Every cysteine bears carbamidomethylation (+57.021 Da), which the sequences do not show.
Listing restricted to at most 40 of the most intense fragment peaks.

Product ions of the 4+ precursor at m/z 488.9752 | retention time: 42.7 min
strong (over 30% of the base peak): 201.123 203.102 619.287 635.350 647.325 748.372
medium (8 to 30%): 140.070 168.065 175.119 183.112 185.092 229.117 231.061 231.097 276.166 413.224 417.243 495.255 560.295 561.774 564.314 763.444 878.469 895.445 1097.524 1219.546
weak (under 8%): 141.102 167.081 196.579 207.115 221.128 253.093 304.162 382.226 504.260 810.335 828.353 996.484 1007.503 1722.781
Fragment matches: y5 647.325; y6 748.372; a2 203.102; y3 413.224; y4 560.295; y1 175.119; y7 895.445; b2 231.097; y9 1097.524; y2 276.166; y3 2+ 207.115; y14 1722.781; y8 996.484
First choice: TEMEDHLTTFTSFHTR (prob. 0.99)
Modifications: none
Elemental formula: C84H125N23O29S
Source protein: Peptide hydrolase (SMACR_01126, A0A8S8ZU21)
Organism: Sordaria macrospora
Observed mass: 1951.872 Da
Apparently also in the isolation window: DLDDEDKAFLER, 3+, precursor 489.23. Ions: b2 229.117; y2 304.162; y3 417.243; y4 564.314; y5 635.350; y6 763.444; y7 878.469

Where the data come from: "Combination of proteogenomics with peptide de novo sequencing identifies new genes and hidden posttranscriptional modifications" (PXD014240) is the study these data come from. Organism of origin: Sordaria macrospora. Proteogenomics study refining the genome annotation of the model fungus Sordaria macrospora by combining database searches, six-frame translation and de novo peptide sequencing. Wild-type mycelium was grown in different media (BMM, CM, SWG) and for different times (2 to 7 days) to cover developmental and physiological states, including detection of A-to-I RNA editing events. Recorded for this sample: strain: R19027 (wild type); genotype: wild type; genome: PRJNA391581; material: mycelium; time: 7 days; medium: BMM liquid medium; method: trypsin digestion, pH 8. enzyme=trypsin.